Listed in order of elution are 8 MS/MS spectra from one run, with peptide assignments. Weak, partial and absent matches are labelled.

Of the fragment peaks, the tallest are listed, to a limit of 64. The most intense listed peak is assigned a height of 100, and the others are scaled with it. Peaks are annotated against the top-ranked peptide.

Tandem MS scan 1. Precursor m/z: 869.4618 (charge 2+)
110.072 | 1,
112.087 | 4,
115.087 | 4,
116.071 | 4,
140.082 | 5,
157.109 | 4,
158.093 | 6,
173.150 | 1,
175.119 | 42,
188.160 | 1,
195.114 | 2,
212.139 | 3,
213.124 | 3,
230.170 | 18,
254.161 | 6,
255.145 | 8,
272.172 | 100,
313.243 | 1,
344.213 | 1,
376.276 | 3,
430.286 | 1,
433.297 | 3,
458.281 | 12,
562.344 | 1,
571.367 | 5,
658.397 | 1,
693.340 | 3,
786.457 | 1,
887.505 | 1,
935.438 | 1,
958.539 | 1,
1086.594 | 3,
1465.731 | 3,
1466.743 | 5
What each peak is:
ion	m/z
y1	175.119
y2	272.172
b1	458.281
b2	571.367
b3	658.397
b4	786.457
b5	887.505
b6	958.539
b7	1086.594
b10	1465.731
y1-H2O	157.109
y1-NH3	158.093
y2-H2O	254.161
y2-NH3	255.145
a1	430.286
R-NH3 immonium	112.087
whole tag	230.170
b10+i	1466.743
Shortlist:
1. (+229.16)-K(+100.02)ISQTAQTYDPR at M+1	0.90

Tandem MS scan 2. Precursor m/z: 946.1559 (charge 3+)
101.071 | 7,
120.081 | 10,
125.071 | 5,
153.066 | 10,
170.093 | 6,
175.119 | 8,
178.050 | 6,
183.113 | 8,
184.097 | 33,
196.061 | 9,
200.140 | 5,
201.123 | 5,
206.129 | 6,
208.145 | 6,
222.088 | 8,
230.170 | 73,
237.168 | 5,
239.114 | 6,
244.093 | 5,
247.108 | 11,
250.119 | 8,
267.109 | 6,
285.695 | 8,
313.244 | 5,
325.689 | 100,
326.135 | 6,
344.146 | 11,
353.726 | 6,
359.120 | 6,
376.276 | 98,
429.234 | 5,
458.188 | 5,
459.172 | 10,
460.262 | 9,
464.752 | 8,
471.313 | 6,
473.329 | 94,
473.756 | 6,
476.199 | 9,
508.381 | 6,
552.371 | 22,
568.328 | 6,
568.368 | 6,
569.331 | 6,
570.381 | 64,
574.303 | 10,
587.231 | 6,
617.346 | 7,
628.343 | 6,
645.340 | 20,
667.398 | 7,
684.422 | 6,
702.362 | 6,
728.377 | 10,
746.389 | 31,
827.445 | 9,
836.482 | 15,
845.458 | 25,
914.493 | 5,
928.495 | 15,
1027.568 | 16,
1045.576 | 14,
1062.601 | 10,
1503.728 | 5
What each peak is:
ion	m/z
y1	376.276
y2	473.329
y2²⁺	237.168
y3	570.381
y3²⁺	285.695
y4	684.422
b2	460.262
b4	574.303
y3-H2O	552.371
y4-NH3	667.398
internal EGG	244.093
internal DDQ	359.120
internal TVK(+100.02)	429.234
internal DDQV	458.188
internal K(+100.02)DD	459.172
internal K(+100.02)DDQ	587.231
Q immonium	101.071
whole tag	230.170
Shortlist:
1. (+229.16)-TEGGTTVTVK(+100.02)DDQVYPMNPPK(+229.16) at M+1	0.40

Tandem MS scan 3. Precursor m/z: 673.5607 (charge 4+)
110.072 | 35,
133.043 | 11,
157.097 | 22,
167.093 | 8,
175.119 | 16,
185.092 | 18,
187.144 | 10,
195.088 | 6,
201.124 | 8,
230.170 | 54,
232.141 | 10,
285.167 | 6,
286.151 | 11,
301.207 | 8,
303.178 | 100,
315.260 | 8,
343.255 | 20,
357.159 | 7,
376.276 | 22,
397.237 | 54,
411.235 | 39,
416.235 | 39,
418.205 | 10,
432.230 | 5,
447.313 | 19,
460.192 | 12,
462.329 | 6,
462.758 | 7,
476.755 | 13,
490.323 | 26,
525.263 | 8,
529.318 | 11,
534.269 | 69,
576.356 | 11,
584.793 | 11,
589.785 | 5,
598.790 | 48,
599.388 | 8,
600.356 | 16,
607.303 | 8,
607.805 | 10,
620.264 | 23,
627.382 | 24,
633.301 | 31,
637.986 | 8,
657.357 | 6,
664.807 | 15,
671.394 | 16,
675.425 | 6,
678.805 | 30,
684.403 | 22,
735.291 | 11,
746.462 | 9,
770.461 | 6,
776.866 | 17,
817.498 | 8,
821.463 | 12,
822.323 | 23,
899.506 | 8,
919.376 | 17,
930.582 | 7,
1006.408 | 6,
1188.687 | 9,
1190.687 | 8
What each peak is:
ion	m/z
y1	175.119
y2	303.178
y3	418.205
y5	620.264
y6	735.291
y7	822.323
y8	919.376
y8²⁺	460.192
y9	1006.408
b1	343.255
b2	490.323
b3	627.382
b4	684.403
b5	821.463
b5²⁺	411.235
b6²⁺	476.755
b7²⁺	534.269
b8²⁺	598.790
b9²⁺	678.805
y2-H2O	285.167
y2-NH3	286.151
b7-H2O²⁺	525.263
b8-H2O²⁺	589.785
b11-H2O²⁺	776.866
a1	315.260
a2	462.329
a3	599.388
internal SP-CO	157.097
internal HG-CO	167.093
internal SP	185.092
internal HG	195.088
internal IS	201.124
H immonium	110.072
C(cam) immonium	133.043
whole tag	230.170
Shortlist:
1. (+229.16)-LFHGHMDEC(+57.02)LTISPSDSDDQR at M+2	0.99

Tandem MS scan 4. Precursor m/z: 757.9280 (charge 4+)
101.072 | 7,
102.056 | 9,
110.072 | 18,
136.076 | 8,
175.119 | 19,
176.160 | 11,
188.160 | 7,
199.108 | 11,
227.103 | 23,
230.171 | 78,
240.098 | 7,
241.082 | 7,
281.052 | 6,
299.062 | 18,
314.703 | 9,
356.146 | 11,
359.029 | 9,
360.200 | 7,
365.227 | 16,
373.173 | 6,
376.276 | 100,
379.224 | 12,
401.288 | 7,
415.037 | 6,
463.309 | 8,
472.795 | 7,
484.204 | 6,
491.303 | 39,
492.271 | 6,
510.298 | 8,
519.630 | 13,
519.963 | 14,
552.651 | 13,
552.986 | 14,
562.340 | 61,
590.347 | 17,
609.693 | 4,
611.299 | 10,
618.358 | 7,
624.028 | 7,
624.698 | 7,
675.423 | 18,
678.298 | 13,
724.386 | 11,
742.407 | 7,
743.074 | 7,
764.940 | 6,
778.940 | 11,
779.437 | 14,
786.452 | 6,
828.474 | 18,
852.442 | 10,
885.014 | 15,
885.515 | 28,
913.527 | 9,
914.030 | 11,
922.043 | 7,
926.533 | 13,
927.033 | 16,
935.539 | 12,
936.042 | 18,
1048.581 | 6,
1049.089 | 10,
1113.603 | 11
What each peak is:
ion	m/z
y1	376.276
y2	491.303
y3	562.340
y4	675.423
b3²⁺	314.703
b4²⁺	379.224
b6²⁺	492.271
b9²⁺	778.940
b9³⁺	519.630
b10²⁺	828.474
b10³⁺	552.651
b11²⁺	885.014
b11³⁺	590.347
b12²⁺	935.539
b12³⁺	624.028
b14²⁺	1048.581
b15³⁺	742.407
y5-NH3	786.452
b12-H2O²⁺	926.533
b12-NH3²⁺	927.033
internal TP	199.108
internal EP	227.103
internal EEP	356.146
internal PEEQ	484.204
Q immonium	101.072
E immonium	102.056
whole tag	230.171
b9³⁺+i	519.963
b10³⁺+i	552.986
b9²⁺+i	779.437
b11²⁺+i	885.515
b12²⁺+i	936.042
b14²⁺+i	1049.089
Shortlist:
1. (+229.16)-RLEEPEESK(+229.16)VLTPEEQLADK(+229.16) at M+1	0.99

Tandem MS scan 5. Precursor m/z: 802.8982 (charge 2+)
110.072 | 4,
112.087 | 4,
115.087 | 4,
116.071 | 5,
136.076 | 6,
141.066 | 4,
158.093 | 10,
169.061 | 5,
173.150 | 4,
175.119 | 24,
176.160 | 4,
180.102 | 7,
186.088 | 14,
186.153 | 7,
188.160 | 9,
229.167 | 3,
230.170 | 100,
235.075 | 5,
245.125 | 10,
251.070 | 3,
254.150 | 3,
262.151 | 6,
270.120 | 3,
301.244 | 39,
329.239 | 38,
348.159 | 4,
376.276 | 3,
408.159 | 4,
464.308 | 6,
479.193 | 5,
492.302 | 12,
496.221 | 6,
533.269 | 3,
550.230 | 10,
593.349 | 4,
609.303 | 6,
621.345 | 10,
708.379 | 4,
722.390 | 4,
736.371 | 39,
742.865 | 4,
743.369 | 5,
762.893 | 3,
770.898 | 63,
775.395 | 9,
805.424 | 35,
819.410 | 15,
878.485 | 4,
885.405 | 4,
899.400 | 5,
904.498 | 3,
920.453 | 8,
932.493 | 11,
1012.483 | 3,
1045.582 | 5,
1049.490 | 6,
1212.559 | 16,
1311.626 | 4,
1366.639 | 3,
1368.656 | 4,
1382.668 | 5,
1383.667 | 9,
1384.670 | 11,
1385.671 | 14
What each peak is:
ion	m/z
y1	175.119
y2	262.151
y4	496.221
y5	609.303
y6	722.390
b1	329.239
b2	492.302
b3	621.345
b4	736.371
y1-NH3	158.093
y2-NH3	245.125
y3-NH3	408.159
y4-NH3	479.193
y7-CH4SO	805.424
y8-CH4SO	920.453
y9-CH4SO	1049.490
y10-CH4SO	1212.559
b5-CH4SO	819.410
b6-CH4SO	932.493
b7-CH4SO	1045.582
a1	301.244
a2	464.308
a3	593.349
a4	708.379
prec-CH4SO²⁺	770.898
internal LAM(+31.99)	348.159
R-NH3 immonium	112.087
Y immonium	136.076
whole tag	230.170
Shortlist:
1. (+229.16)-VYEDM(+15.99)ILAM(+31.99)SR	0.90

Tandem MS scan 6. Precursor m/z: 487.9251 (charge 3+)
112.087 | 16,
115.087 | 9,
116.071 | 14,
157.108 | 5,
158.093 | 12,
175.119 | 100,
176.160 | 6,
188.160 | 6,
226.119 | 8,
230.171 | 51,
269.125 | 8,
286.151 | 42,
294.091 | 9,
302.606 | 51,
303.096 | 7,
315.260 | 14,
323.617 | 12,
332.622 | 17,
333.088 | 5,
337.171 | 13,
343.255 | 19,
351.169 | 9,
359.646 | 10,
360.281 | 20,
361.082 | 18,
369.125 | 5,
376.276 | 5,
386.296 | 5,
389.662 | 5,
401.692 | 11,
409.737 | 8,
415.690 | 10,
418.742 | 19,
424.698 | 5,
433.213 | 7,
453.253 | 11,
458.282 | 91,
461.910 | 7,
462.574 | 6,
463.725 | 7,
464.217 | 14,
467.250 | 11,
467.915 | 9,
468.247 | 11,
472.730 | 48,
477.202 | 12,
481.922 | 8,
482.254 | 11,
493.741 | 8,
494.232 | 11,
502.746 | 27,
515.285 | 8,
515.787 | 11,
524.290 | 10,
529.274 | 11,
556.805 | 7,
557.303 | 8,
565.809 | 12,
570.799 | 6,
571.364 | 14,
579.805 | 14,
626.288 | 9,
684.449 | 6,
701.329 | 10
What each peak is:
ion	m/z
y1	175.119
y6²⁺	389.662
y8²⁺	502.746
b1	343.255
b2	458.282
b3	571.364
b4	684.449
y1-H2O	157.108
y1-NH3	158.093
y5-NH3²⁺	332.622
y8-H2O²⁺	493.741
y8-NH3²⁺	494.232
a1	315.260
prec-H2O³⁺	481.922
prec-NH3³⁺	482.254
R-NH3 immonium	112.087
whole tag	230.171
Shortlist:
1. (+229.16)-IDIIPNPQER with a calcium ion in place of two protons (+37.947 Da) (unlocalised)	0.90

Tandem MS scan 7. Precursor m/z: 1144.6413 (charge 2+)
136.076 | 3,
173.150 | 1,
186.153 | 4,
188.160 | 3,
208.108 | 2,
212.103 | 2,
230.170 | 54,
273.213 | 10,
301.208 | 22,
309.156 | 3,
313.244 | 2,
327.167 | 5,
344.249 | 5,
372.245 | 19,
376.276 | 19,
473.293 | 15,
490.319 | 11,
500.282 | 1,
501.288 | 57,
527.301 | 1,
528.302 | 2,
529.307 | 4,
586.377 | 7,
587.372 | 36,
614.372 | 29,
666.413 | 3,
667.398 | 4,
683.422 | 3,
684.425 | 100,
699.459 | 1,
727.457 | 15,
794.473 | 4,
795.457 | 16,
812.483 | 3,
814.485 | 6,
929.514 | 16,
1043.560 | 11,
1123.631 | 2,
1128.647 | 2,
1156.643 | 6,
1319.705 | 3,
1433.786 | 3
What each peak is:
ion	m/z
y1	376.276
y2	490.319
y3	587.372
y4	684.425
y5	812.483
b1	301.208
b2	372.245
b3	501.288
b4	614.372
b5	727.457
b6	814.485
b7	929.514
b8	1043.560
b9	1156.643
b10	1319.705
y4-H2O	666.413
y4-NH3	667.398
y5-NH3	795.457
a1	273.213
a2	344.249
a3	473.293
a4	586.377
a5	699.459
a9	1128.647
internal PN	212.103
internal PPN	309.156
Y immonium	136.076
whole tag	230.170
Shortlist:
1. (+229.16)-AAEILSDNIYRQPPNK(+229.16) at M+1	0.90

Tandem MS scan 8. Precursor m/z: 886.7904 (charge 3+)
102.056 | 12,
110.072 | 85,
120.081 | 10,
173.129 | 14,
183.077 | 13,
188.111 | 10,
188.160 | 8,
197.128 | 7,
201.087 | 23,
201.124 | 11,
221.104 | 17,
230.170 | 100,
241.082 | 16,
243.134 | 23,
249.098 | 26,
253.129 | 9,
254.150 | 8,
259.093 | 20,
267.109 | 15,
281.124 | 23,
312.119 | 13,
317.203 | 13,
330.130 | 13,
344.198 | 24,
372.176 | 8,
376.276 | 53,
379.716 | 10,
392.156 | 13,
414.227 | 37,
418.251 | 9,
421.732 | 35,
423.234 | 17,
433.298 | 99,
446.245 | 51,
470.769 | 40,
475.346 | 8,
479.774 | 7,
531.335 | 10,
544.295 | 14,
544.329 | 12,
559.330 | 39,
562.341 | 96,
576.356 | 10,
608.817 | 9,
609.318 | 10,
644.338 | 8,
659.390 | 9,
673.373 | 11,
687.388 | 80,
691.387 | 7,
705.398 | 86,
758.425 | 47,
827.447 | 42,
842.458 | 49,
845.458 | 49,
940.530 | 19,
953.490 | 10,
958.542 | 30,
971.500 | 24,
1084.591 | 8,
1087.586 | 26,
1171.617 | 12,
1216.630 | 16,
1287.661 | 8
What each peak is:
ion	m/z
y1	376.276
y2	433.298
y3	562.341
y4	705.398
y5	842.458
y5²⁺	421.732
y6	971.500
y7	1084.591
y8	1171.617
b1	317.203
b2	446.245
b3	559.330
b4	687.388
b5	758.425
b6	845.458
b7	958.542
b8	1087.586
b9	1216.630
b10	1287.661
y3-H2O	544.329
y4-H2O²⁺	344.198
y6-H2O	953.490
b6-H2O	827.447
b7-H2O	940.530
a2	418.251
a3	531.335
a4	659.390
internal SL-CO	173.129
internal EA-H2O	183.077
internal EA	201.087
internal SL	201.124
internal EE-H2O	241.082
internal EL	243.134
internal EH-H2O	249.098
internal HE(+14.02)-CO	253.129
internal EE	259.093
internal EH	267.109
internal HE(+14.02)	281.124
internal EEA-H2O	312.119
internal EEA	330.130
internal LEE	372.176
E immonium	102.056
H immonium	110.072
whole tag	230.170
Shortlist:
1. (+229.16)-SELQASLEEAEASLEHE(+14.02)EGK(+229.16)	0.90

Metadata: Organism: Mus musculus. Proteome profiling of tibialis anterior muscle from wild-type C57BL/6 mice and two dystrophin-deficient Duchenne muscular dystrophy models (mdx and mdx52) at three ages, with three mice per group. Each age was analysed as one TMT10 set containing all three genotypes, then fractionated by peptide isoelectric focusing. Sample conditions: strain: C57BL/6 background; material: tibialis anterior muscle; health: mixed: healthy and Duchenne muscular dystrophy models; time: 80 weeks of age; multiplexed genotypes: wild type, mdx, mdx52 (3 mice each); fraction: IEF fraction 38. Protease: trypsin. MS2 spectra: HCD, acquired on Q Exactive.